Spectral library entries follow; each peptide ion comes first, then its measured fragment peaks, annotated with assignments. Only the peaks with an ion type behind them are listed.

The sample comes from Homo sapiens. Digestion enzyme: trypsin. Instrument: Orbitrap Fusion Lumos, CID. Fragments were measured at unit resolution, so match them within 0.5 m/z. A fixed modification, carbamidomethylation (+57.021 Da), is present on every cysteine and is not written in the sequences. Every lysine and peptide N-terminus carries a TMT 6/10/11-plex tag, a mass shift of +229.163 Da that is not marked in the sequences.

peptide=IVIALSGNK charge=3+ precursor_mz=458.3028
245.67 [0.042] y2^2+
313.63 [0.084] b4^2+
317.72 [0.347] y4^2+
365.42 [0.105] y5-18^2+
370.36 [0.584] b5^2+
374.33 [0.119] y5^2+
376.31 [0.241] y1
377.16 [0.026] y1 13C
404.87 [0.180] b6-18^2+
409.90 [0.036] y6^2+
413.88 [1.000] b6^2+
433.29 [0.690] b7-18^2+
442.34 [0.103] b2 or b7^2+
452.37 [0.983] precursor-18^3+
473.32 [0.075] y2-17
490.34 [0.527] y2
491.32 [0.036] y2 13C
499.50 [0.086] b8^2+
529.32 [0.029] y3-18
530.35 [0.182] y3-17
531.21 [0.019] y3-17 13C
547.43 [0.569] y3
548.33 [0.052] y3 13C
555.47 [0.063] b3
616.43 [0.044] y4-18
617.42 [0.098] y4-17
618.45 [0.012] y4-17 13C
626.49 [0.456] b4
627.52 [0.034] b4 13C
634.43 [0.222] y4
635.36 [0.023] y4 13C
739.63 [0.447] b5
740.55 [0.053] b5 13C
826.66 [0.037] b6
Posterior probability: 99%

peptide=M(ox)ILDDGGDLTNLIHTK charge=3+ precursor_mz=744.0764
376.29 [0.596] y1
477.37 [0.563] y2
614.41 [1.000] y3
633.46 [0.490] y9-18^2+
638.90 [0.121] b10^2+
695.98 [0.084] b11^2+
699.43 [0.293] y11^2+
718.54 [0.317] b4
727.54 [0.430] y4
728.48 [0.212] y4 13C
752.50 [0.327] b12^2+
757.03 [0.129] y12^2+
833.58 [0.189] b5
871.17 [0.107] y14^2+
877.46 [0.369] b14^2+
890.47 [0.099] b6
1062.62 [0.382] b8
1175.64 [0.110] b9
1390.80 [0.090] b11
1616.90 [0.146] b13
Posterior probability: 99%

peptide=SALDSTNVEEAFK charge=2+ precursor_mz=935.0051
317.24 [0.048] b1
360.30 [0.030] a2
376.31 [0.155] y1
388.30 [0.114] b2
473.32 [0.028] a3
501.44 [0.124] b3
523.42 [0.139] y2
594.46 [0.207] y3
616.40 [0.844] b4
703.51 [0.073] b5
723.57 [0.173] y4
776.51 [0.020] a6
804.47 [0.060] b6
834.46 [0.021] y5-18
852.55 [0.213] y5
918.59 [0.140] b7
919.53 [0.038] b7 13C
926.20 [0.302] precursor-18^2+
951.58 [0.078] y6
1017.59 [0.162] b8
1065.68 [0.136] y7
1146.66 [0.188] b9
1147.74 [0.037] b9 13C
1166.74 [0.126] y8
1235.77 [0.052] y9-18
1253.76 [1.000] y9
1254.86 [0.067] y9 13C
1257.65 [0.020] b10-18
1275.71 [0.268] b10
1346.67 [0.202] b11
1347.49 [0.026] b11 13C
1350.79 [0.025] y10-18
1368.81 [0.195] y10
1481.86 [0.128] y11
1493.78 [0.161] b12
1494.73 [0.026] b12 13C
1552.91 [0.066] y12
Posterior probability: 99%